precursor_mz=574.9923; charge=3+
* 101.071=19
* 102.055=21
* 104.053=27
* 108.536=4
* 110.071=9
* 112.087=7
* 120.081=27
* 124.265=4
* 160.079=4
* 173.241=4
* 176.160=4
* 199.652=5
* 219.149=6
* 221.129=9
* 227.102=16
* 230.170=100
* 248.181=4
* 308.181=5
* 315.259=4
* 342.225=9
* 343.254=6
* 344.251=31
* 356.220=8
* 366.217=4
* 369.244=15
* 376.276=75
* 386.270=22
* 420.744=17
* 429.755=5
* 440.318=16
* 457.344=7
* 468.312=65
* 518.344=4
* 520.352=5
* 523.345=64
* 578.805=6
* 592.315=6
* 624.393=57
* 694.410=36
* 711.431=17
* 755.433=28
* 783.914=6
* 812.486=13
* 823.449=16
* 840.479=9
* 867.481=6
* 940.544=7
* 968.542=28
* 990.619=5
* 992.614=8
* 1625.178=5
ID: (+229.16)-RVPEEQMTFK(+229.16) - 0.99
Modifications: a TMT 6/10/11-plex tag on the N-terminus and a TMT 6/10/11-plex tag on K10
Molecular formula: C71[13C]8H129N17[15N]2O21S
Theoretical neutral mass: 1721.9540 Da
Precursor mass error: +0.6 ppm
Explained intensity: 77%
Cleavages seen: 7 of 9
Neutral mass: 1721.955 Da
Termini: one end was not made by the enzyme
Annotation:
101.071  imm Q
102.055  imm E
104.053  imm M
112.087  imm R-NH3
120.081  imm F
227.102  internal PE
230.170  intact tag
356.220  b4²⁺
376.276  y1
386.270  b1
420.744  b5²⁺
457.344  a2
468.312  b2-NH3
523.345  y2
624.393  y3
694.410  b4-NH3
711.431  b4
755.433  y4
812.486  a5
823.449  b5-NH3
840.479  b5
940.544  a6
968.542  b6

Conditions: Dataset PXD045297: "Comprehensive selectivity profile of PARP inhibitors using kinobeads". Organism of origin: Homo sapiens. The sample: material: lysate mix of HEK293, K-562, HepG2 cells and placenta; method: kinobeads pull-down, TMT labelled. The protein sample was treated with trypsin for digestion.